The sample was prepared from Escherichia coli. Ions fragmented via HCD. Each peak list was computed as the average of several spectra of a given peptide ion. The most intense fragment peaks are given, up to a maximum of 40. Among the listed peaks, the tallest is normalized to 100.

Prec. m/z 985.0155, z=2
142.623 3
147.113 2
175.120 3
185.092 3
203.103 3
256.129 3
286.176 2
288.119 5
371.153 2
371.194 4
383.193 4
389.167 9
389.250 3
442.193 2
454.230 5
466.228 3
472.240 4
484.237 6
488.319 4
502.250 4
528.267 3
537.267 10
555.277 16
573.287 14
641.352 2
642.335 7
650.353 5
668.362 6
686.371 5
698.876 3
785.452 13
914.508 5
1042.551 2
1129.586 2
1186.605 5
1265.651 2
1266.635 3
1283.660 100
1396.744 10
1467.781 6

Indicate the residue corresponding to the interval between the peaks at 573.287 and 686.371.
The peaks are 113.084 apart, matching leucine or isoleucine (L/I) with residue mass 113.084.

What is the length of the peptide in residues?
The peptide has 19 residues.

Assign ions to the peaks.
175.120 y1, 185.092 b2-H2O, 203.103 b2, 256.129 b3-H2O, 288.119 internal-TAD, 371.153 b4-H2O, 371.194 internal-ADLA, 389.167 b4, 389.250 y3, 442.193 internal-SQEP, 484.237 b5-H2O, 488.319 y4, 502.250 b5, 555.277 b6-H2O, 573.287 b6, 642.335 y12^2+, 668.362 b7-H2O, 686.371 b7, 698.876 y13^2+, 785.452 y7, 1042.551 y9, 1129.586 y10, 1186.605 y11, 1265.651 y12-H2O, 1266.635 y12-NH3, 1283.660 y12, 1396.744 y13, 1467.781 y14

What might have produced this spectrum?
TTADLALPGSQEPAEVTLR
Reliability: 0.99

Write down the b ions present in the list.
b2, b4, b5, b6 and b7.

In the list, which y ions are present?
y1, y3, y4, y7, y9, y10, y11, y12, y13 and y14.